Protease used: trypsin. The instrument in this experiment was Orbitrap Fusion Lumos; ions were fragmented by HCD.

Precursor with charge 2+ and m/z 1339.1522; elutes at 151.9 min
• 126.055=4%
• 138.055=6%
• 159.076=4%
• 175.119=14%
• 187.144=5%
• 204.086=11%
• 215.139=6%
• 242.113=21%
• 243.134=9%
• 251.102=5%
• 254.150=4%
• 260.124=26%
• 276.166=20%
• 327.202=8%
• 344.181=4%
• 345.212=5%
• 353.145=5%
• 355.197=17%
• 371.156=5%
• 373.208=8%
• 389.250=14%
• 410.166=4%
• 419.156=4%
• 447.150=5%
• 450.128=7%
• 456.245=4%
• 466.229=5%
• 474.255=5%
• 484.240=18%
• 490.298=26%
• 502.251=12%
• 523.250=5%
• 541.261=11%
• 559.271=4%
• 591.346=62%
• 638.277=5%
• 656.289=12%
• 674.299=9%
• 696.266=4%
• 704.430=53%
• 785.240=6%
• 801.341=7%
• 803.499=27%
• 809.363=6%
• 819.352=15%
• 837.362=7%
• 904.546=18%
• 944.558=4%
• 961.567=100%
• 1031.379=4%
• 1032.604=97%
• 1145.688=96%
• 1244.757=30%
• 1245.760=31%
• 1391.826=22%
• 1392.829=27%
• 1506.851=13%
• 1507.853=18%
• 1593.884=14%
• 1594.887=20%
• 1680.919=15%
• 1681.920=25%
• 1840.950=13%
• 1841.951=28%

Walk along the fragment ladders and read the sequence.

Converting the precursor at m/z 1339.1522 (2+) to neutral mass gives 2676.290 Da.

y series, read from the C-terminus, beginning at water plus a proton (19.018):
y1 175.119: +156.101 = R
y2 276.166: +101.047 = T
y3 389.250: +113.084 = L/I
y4 490.298: +101.048 = T
y5 591.346: +101.048 = T
y6 704.430: +113.084 = L/I
y7 803.499: +99.069 = V
y8 904.546: +101.047 = T
y9 961.567: +57.021 = G
y10 1032.604: +71.037 = A
y11 1145.688: +113.084 = L/I
y12 1244.757: +99.069 = V
y13 1391.826: +147.069 = F
y14 1506.851: +115.025 = D
y15 1593.884: +87.033 = S
y16 1680.919: +87.035 = S
y17 1840.950: +160.031 = C(+57.02)
Last y ion to MH+: 836.35 = an unread stretch

We read the b series from the N-terminus, starting from a proton (1.007):
b2 159.076: +158.069 = maybe A + S, or G + T; order not shown
b3 260.124: +101.048 = T
b4 373.208: +113.084 = L/I
b5 502.251: +129.043 = E
b6 559.271: +57.020 = G
b7 674.299: +115.028 = tentatively D
b8 837.362: +163.063 = Y

These singly charged ions give only part of the sequence: <gap 158.069>TLEG<gap 115.028>YC[+57.0215]SSDFVLAGTVLTTLTR. Read L as L or I.

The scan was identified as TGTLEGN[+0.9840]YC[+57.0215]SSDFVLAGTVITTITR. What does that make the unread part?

158.069 Da is TG, whose residues add up to 158.069.
115.028 Da is N[+0.9840], whose residues add up to 115.027.
Total: 2676.295 Da calculated, 2676.290 Da from the precursor.

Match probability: 99%
Explained peaks: 159.076 -> b2 | 175.119 -> y1 | 187.144 -> internal-TL-CO | 215.139 -> internal-TL | 242.113 -> b3-H2O | 243.134 -> internal-LE | 260.124 -> b3 | 276.166 -> y2 | 344.181 -> internal-TLE | 345.212 -> a4 | 355.197 -> b4-H2O | 373.208 -> b4 | 389.250 -> y3 | 450.128 -> internal-C[+57.0215]SSD | 474.255 -> a5 | 484.240 -> b5-H2O | 490.298 -> y4 | 502.251 -> b5 | 541.261 -> b6-H2O | 559.271 -> b6 | 591.346 -> y5 | 656.289 -> b7-H2O | 674.299 -> b7 | 704.430 -> y6 | 803.499 -> y7 | 809.363 -> a8 | 819.352 -> b8-H2O | 837.362 -> b8 | 904.546 -> y8 | 961.567 -> y9 | 1032.604 -> y10 | 1145.688 -> y11 | 1244.757 -> y12 | 1245.760 -> y12+i | 1391.826 -> y13 | 1392.829 -> y13+i | 1506.851 -> y14 | 1507.853 -> y14+i | 1593.884 -> y15 | 1594.887 -> y15+i | 1680.919 -> y16 | 1681.920 -> y16+i | 1840.950 -> y17 | 1841.951 -> y17+i